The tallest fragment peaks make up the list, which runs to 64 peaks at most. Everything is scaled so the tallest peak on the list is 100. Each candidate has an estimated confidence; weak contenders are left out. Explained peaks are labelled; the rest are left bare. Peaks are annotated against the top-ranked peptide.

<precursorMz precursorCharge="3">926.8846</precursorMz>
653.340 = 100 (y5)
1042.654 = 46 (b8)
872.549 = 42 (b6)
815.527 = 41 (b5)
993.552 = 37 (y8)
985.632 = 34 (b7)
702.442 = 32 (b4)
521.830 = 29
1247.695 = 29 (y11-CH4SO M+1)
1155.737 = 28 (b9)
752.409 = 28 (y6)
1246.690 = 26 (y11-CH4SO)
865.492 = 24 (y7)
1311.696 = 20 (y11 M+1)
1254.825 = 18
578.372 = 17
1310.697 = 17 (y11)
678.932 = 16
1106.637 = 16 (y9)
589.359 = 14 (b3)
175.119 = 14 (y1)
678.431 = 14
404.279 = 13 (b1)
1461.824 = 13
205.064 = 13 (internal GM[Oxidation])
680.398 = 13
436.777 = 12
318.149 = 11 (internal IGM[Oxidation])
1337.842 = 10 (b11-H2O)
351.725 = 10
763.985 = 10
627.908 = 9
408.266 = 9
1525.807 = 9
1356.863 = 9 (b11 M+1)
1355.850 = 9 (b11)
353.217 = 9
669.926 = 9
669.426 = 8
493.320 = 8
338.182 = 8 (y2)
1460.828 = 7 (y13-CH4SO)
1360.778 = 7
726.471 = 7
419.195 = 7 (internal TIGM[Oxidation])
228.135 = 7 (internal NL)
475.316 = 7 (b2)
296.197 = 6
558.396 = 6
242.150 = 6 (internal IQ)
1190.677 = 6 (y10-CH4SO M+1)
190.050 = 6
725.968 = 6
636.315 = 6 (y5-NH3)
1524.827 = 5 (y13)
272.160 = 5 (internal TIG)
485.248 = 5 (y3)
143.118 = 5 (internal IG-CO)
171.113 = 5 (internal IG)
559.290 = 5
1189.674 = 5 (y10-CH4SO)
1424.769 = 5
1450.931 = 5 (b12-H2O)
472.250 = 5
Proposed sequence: [iTRAQ8plex]-VANLIGIGLVTIGM[Oxidation]IQLVPAFYR
Match probability: 0.99
Molecular formula: C123[13C]7H216N31[15N]O32S | Share of listed intensity explained: 73% | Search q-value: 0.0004 | Order not fixed by the main ion series: G13-M14, P19-A20

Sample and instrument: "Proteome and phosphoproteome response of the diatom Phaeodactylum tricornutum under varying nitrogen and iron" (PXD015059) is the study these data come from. The sample was prepared from Phaeodactylum tricornutum. Cleaved with trypsin. Recorded on LTQ Orbitrap Velos.